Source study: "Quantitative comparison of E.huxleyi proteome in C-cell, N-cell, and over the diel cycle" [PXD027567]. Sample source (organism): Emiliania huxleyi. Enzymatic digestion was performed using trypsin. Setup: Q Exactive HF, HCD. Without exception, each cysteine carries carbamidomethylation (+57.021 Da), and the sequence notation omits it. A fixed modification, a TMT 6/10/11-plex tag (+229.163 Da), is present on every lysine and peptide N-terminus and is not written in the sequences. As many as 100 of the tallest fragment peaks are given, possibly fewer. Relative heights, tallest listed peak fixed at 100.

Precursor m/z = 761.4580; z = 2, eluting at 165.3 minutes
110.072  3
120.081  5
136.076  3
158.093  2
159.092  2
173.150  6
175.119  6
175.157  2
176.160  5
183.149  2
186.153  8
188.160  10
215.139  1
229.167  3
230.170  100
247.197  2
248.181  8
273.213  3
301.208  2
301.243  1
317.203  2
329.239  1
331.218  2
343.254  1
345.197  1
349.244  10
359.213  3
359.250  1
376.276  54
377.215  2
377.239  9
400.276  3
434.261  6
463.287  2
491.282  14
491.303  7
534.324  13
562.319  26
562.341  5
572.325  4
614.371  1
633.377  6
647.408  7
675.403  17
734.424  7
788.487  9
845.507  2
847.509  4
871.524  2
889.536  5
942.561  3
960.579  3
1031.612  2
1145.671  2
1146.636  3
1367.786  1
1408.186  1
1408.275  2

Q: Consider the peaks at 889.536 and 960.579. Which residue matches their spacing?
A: The difference is 71.043, which corresponds to alanine (A), residue mass 71.037.

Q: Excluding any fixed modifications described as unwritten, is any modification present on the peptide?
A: None.

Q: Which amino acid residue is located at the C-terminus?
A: It is lysine (K).

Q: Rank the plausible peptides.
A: FGGALLTAADK
Certainty: 99%

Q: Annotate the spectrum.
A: y1 376.276, y2 491.303, y3 562.341, y4 633.377, y5 734.424, y6 847.509, y10 1145.671, b1 377.239, b2 434.261, b3 491.282, b4 562.319, b5 675.403, b6 788.487, b7 889.536, b8 960.579, b9 1031.612, b10 1146.636, y1-NH3 359.250, b7-H2O 871.524, b8-H2O 942.561, a1 349.244, a3 463.287, a4 534.324, a5 647.408, int(LT) 215.139, immonium F 120.081, tag ion 230.170

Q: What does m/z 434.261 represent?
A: The ion b2 gives the peak at m/z 434.261; it corresponds to the first 2 residues (FG), charge 1+.